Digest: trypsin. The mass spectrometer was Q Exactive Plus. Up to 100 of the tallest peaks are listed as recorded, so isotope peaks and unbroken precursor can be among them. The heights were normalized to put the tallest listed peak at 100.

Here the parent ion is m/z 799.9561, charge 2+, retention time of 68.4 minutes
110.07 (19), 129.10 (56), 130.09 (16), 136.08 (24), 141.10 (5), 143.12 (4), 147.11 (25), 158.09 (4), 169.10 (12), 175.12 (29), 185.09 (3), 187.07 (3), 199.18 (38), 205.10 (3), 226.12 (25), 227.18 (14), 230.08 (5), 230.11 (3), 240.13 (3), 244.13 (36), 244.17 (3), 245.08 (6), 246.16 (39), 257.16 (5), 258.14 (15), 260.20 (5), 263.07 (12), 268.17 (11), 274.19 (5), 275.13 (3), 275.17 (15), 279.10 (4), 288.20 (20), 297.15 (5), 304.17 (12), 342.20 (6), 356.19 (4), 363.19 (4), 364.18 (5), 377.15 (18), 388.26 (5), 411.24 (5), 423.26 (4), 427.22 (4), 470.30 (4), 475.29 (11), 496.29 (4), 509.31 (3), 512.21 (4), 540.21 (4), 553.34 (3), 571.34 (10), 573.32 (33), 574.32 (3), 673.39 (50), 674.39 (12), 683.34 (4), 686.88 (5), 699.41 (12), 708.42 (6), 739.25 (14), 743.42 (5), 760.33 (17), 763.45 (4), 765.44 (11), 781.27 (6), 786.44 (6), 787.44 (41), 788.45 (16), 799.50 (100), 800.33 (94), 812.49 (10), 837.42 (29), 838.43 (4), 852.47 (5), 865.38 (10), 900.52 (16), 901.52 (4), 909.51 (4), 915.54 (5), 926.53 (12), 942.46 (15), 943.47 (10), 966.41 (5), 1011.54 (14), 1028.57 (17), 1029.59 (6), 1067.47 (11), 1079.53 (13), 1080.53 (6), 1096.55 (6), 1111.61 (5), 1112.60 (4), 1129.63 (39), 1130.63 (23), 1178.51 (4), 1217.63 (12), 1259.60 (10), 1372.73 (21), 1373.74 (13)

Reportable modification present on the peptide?
Nope.

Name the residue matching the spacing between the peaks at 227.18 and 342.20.
Difference 115.02, in line with aspartate (D) (residue mass 115.03).

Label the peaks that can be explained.
y1+ at 147.11; y2+ at 275.17; y3+ at 388.26; y4+ at 475.29; y6+ at 673.39; y7+ at 787.44; y8+ at 900.52; y9+ at 1028.57; y12+ at 1372.73; y12++ at 686.88; y13++ at 743.42; b2+ at 227.18; b3+ at 342.20; b4+ at 470.30; b5+ at 571.34; b6+ at 699.41; b7+ at 812.49; b8+ at 926.53; y1-H2O+ at 129.10; y1-NH3+ at 130.09; y2-H2O+ at 257.16; y2-NH3+ at 258.14; y9-NH3+ at 1011.54; y10-H2O+ at 1111.61; y10-NH3+ at 1112.60; b5-H2O+ at 553.34; b8-NH3+ at 909.51; a2+ at 199.18; internal-QLN at 356.19; y6+ isotope at 674.39; y7+ isotope at 788.45; y8+ isotope at 901.52; y12+ isotope at 1373.74

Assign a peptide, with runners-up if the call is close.
IIDKTQLNPTSLQK, probability 0.99

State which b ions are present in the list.
b2, b3, b4, b5, b6, b7 and b8.

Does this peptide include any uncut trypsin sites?
The chain stayed uncut after K4, which makes 1.

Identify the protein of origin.
Serine/threonine-protein kinase MARK1 (Mark1, Q8VHJ5), residues 90 to 103; the same sequence is also encoded elsewhere (other genes: 2).